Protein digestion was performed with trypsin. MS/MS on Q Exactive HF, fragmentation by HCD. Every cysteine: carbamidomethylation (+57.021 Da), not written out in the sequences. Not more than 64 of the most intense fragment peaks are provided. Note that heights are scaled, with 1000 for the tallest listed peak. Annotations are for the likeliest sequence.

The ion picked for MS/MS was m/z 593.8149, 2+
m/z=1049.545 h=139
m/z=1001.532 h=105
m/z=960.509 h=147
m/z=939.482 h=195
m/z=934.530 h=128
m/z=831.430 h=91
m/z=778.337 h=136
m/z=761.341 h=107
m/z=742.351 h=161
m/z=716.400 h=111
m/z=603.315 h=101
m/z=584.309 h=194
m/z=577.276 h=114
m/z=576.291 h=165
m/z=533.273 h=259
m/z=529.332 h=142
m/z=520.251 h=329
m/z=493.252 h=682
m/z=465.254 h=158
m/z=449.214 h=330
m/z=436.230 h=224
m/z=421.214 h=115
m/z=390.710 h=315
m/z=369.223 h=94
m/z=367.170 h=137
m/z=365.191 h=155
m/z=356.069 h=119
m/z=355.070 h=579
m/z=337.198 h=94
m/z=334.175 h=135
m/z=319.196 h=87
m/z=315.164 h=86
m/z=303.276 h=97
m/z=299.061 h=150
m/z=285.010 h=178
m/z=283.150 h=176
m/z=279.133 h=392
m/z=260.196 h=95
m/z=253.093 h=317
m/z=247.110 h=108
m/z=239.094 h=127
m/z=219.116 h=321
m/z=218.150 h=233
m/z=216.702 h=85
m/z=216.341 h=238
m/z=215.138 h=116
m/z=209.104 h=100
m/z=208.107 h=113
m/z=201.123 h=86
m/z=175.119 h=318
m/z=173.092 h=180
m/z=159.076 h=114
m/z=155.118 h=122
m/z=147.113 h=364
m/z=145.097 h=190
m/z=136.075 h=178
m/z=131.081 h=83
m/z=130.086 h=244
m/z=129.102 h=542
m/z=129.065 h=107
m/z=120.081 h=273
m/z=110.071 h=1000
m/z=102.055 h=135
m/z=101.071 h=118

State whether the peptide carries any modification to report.
No, none to report.

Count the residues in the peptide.
Its length is 10 residues.

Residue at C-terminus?
That is lysine (K).

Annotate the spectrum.
y1 +K: 147.113
y2 +A: 218.150
y8: 934.530
b2 +HD: 253.093
b6: 742.351
b7^2+ +V: 421.214
y1-H2O: 129.102
y1-NH3: 130.086
y2-NH3: 201.123
immonium Q: 101.071
immonium H: 110.071
immonium Y: 136.075

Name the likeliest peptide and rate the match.
HDYVLNVQAK
Confidence in the match: very high, 99%
Not ruled out: n/a

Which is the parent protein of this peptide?
Carbonic anhydrase 5B, mitochondrial (CA5B, Q9Y2D0), residues 298 to 307.

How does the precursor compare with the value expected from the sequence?
The calculated value is m/z 593.8144, and the resulting error is +0.9 ppm.

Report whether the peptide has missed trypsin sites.
Zero.